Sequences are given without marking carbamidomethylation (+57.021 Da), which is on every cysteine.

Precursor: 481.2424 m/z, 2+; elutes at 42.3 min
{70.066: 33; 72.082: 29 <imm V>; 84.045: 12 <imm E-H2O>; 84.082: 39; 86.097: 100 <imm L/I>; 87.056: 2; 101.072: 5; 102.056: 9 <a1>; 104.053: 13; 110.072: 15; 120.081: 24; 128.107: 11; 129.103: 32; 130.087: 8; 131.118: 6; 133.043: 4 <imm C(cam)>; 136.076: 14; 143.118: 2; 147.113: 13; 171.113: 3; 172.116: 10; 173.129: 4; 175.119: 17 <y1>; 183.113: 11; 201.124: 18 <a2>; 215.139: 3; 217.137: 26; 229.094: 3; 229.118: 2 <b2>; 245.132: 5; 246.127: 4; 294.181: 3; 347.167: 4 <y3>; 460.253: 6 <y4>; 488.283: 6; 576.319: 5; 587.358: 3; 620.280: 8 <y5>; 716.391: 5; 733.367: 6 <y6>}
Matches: {"EVLCLGDR": "99%"}
Mods: only the fixed ones
Chemical formula: C39H68N12O14S
Error: +0.4 ppm
Bonds covered: 5 of 7
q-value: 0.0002
Measured neutral mass: 960.470 Da
Order taken from the database: E1-V2, G6-D7

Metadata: The material is from Arabidopsis thaliana. Sample details: strain: Col-0; material: roots; treatment: naphthyl acetic acid; dose: 5 µM; time: 3 days after treatment (17 days growth); medium: 0.3x Murashige and Skoog, 1% sucrose, liquid; extract: anti-GFP co-immunoprecipitation of crosslinked microsomes. The digest was prepared with trypsin. These spectra were measured on Q Exactive.